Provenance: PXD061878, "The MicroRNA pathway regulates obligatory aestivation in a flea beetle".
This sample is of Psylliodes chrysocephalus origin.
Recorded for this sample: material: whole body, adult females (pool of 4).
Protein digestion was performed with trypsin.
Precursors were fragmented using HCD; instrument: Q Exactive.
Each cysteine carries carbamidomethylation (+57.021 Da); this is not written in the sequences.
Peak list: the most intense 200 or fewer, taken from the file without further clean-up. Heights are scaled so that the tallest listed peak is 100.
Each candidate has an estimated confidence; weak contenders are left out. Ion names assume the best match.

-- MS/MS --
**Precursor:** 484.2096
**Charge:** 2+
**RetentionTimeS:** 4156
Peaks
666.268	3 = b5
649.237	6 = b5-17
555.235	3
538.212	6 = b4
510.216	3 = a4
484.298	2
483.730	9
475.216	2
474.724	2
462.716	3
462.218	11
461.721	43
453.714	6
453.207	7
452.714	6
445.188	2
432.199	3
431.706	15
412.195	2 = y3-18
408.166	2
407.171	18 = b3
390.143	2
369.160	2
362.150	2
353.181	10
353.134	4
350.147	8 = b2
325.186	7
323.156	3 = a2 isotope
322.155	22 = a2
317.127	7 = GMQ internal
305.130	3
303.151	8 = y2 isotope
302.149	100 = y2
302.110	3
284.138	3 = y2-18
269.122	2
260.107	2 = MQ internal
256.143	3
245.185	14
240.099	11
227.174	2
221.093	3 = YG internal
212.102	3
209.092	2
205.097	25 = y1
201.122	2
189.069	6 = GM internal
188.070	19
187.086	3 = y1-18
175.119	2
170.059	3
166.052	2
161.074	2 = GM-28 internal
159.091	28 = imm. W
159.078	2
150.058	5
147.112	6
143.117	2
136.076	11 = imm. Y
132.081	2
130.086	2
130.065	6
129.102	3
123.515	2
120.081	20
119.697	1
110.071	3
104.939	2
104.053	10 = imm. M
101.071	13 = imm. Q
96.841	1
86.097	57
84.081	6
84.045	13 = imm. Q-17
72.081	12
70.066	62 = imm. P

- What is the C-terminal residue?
  Tryptophan (W).

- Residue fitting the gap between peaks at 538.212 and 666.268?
  Spacing 128.056 -> glutamine (Q), residue mass 128.059.

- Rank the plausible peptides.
  #1 WYGMQPW: 0.95

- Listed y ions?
  y1 and y2.

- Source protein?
  Glycoside hydrolase family protein 48 (PSYICH_LOCUS14187, A0A9P0DCZ3), residues 434 to 440.

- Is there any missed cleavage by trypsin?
  Missed cleavages: none.

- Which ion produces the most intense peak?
  Identity of m/z 302.149: y2 - the last 2 residues (PW), charge 1+.